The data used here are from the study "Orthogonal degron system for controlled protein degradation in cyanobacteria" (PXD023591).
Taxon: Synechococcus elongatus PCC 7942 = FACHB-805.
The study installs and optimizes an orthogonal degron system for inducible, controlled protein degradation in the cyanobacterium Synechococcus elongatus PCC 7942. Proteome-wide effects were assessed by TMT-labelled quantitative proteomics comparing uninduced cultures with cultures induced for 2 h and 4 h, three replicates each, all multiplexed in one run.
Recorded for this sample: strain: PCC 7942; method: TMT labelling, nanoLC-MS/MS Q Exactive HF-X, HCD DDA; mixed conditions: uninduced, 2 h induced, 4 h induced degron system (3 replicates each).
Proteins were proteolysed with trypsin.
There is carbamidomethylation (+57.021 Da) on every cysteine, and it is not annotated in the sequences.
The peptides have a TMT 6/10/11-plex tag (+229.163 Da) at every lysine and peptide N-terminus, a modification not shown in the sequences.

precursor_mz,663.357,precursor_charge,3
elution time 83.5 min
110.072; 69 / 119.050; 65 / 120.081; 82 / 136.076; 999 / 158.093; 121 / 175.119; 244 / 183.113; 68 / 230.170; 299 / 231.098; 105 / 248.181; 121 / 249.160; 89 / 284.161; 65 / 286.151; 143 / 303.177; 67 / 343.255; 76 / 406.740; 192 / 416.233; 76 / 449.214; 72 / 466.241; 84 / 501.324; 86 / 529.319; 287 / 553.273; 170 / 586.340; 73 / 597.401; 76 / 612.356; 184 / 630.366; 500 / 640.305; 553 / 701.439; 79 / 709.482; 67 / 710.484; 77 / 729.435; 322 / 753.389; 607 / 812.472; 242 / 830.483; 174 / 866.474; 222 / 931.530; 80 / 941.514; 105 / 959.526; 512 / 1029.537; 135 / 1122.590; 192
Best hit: EGLTVTEYIISSYGAR, 99%
Modifications: only the fixed ones
Elemental formula: C86[13C]4H143N20[15N]O29
Theoretical neutral mass: 1987.0465 Da
Bonds covered: 13 of 15
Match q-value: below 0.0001
Residues whose order the peaks leave open: E1-G2, G14-A15
Assigned peaks:
136.076,imm. Y
158.093,y(1)-NH3
175.119,y(1)
230.170,whole tag
231.098,internal TE
286.151,y(3)-NH3
303.177,y(3)
416.233,b(2)
449.214,y(4)-NH3
466.241,y(4)
501.324,a(3)
529.319,b(3)
553.273,y(5)
612.356,b(4)-H2O
630.366,b(4)
640.305,y(6)
701.439,a(5)
729.435,b(5)
753.389,y(7)
812.472,b(6)-H2O
830.483,b(6)
866.474,y(8)
931.530,a(7)
941.514,b(7)-H2O
959.526,b(7)
1029.537,y(9)
1122.590,b(8)